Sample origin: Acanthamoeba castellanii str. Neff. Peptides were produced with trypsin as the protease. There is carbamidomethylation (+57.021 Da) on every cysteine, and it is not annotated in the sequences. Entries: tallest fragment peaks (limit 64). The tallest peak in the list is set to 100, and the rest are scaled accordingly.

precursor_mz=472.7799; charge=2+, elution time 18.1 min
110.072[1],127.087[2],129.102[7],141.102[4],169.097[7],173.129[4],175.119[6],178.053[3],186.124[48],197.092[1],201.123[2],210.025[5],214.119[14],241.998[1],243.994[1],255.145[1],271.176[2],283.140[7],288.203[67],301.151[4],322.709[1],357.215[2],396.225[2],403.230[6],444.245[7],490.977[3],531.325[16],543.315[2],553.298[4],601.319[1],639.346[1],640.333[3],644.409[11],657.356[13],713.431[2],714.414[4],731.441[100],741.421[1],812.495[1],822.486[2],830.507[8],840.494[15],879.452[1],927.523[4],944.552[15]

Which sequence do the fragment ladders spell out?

At charge 2+, a precursor m/z of 472.7799 gives a neutral mass of 943.545 Da.

y series, C-terminal end first, starting from the mass of water plus a proton (19.018):
y1 175.119: +156.101 = R
y2 288.203: +113.084 = L/I
y3 403.230: +115.027 = D
y4 531.325: +128.095 = K
y5 644.409: +113.084 = L/I
y6 731.441: +87.032 = S
y7 830.507: +99.066 = V
From the final y ion to the whole peptide (MH+): 114.05 = N

The b-ion series, read from the N-terminus, with a start of 1.007 (one proton):
b2 214.119: +213.112 = tentatively G + R, or N + V, order unknown
b3 301.151: +87.032 = S
b? 657.356: +356.205 = an unassigned stretch
Remainder from the last b ion to MH+ minus water: 269.19 = tentatively L/I + R, order unknown

With a calculated mass of 943.545 Da, NVSIKDIR is the matched peptide. Caveat: nothing in these steps tells L from I.

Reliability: confident, 99%
What each peak is:
internal SI-CO: 173.13
y1+: 175.12
a2+: 186.12
b2-NH3+: 197.09
internal SI: 201.12
b2+: 214.12
y2-NH3+: 271.18
b3-H2O+: 283.14
y2+: 288.20
b3+: 301.15
y5++: 322.71
y6-H2O++: 357.22
b4-H2O+: 396.23
y3+: 403.23
internal SIKD: 444.25
y4+: 531.33
b6-H2O+: 639.35
b6-NH3+: 640.33
y5+: 644.41
b6+: 657.36
y6-H2O+: 713.43
y6-NH3+: 714.41
y6+: 731.44
y7-H2O+: 812.50
y7+: 830.51
precursor+: 944.55